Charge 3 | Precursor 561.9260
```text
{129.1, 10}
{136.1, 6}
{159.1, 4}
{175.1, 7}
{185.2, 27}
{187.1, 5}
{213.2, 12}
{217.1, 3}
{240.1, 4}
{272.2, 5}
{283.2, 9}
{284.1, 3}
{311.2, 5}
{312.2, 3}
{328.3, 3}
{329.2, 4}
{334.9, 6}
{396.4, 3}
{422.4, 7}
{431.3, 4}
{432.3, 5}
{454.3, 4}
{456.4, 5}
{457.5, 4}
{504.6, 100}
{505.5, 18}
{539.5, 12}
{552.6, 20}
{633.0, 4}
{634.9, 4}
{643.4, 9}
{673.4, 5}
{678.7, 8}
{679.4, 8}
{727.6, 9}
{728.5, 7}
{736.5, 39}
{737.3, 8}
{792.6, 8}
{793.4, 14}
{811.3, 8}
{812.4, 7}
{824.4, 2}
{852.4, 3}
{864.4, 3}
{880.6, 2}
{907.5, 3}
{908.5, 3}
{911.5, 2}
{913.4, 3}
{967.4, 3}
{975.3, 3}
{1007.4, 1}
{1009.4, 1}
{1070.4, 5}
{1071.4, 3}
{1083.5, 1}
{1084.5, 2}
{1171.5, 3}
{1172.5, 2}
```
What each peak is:
- y1, 175.1
- y3, 432.3
- y6, 852.4
- y7, 967.4
- y8, 1070.4
- y9, 1171.5
- y10(2+), 643.4
- y12(2+), 736.5
- y13(2+), 792.6
- b2, 213.2
- b3, 328.3
- y12-H2O(2+), 727.6
- a2, 185.2
- immonium Y, 136.1
- y8 M+1, 1071.4
- y9 M+1, 1172.5
Candidates, best first:
1. VLDANTCDYEQKER	almost certain, 99%
Monoisotopic mass: 1682.7570 Da
Explained intensity: 30%
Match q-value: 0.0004
Organism: Mus musculus
Residues the ladder does not order: Y9-Q11, K12-E13

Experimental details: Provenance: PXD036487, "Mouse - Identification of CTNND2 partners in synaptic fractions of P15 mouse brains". The biological material was derived from Mus musculus. Sample conditions: strain: Swiss; material: brain synaptic membrane fraction; time: postnatal day 15. The digesting enzyme was trypsin. These are HCD spectra acquired on Orbitrap Fusion. Low-resolution MS/MS; allow 0.5 m/z on fragment masses.